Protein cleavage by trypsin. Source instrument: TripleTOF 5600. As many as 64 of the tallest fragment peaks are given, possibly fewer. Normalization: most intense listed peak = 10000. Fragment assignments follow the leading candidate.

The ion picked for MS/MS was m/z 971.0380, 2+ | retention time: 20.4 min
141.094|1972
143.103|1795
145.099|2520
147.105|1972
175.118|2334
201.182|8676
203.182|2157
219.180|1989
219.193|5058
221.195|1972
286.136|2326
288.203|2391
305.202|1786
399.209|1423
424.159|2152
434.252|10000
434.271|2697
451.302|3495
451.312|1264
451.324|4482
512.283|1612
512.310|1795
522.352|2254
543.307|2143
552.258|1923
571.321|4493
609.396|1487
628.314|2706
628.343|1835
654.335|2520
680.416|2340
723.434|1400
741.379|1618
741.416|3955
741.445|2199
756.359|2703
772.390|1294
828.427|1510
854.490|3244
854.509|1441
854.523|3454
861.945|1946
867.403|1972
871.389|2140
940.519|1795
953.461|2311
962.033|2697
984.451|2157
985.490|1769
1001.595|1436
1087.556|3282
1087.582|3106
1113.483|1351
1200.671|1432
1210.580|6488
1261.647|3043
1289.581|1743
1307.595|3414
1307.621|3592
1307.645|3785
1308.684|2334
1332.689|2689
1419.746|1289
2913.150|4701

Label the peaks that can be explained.
451.312	y(1)
522.352	y(2)
609.396	y(3)
680.416	y(4)
940.519	y(6)
1087.582	y(7)
1200.671	y(8)
434.252	b(1)
571.321	b(2)
628.343	b(3)
741.416	b(4)
854.509	b(5)
1001.595	b(6)
1261.647	b(8)
1332.689	b(9)
1419.746	b(10)
962.033	precursor-H2O 2+

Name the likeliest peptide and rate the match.
[+304.2054]-EHGLIFMEASAK[+304.2054] 99%

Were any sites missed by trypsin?
No site was missed.

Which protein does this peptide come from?
Ras-related protein RABB1c (Ahy_A04g021041, A0A445DJI2), residues 140 to 151.

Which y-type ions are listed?
y1, y2, y3, y4, y6, y7 and y8.

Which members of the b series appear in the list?
b1, b2, b3, b4, b5, b6, b8, b9 and b10.